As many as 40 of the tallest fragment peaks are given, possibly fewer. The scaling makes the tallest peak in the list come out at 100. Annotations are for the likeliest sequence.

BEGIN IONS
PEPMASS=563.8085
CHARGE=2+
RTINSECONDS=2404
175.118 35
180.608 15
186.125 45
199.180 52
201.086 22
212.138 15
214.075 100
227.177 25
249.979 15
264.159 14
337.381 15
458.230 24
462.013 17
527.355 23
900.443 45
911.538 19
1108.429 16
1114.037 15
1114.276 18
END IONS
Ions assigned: 175.118 is y1 +R | 458.230 is y4 +PAD | 900.443 is y8 | 227.177 is b2 +LL | 199.180 is a2
Best hit: LLAELEPADR [90%]
Monoisotopic mass: 1125.6030 Da; Mass error: -0.5 ppm; Matched intensity: 34%; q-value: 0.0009; Organism: Mycobacterium tuberculosis; Observed mass: 1125.602 Da; Order not shown by the fragments: A3-E6, P7-D9

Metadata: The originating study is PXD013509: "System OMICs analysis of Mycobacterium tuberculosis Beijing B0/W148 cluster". Organism of origin: Mycobacterium tuberculosis. Protease for the digest: trypsin. Measurements were performed with Q Exactive as the instrument.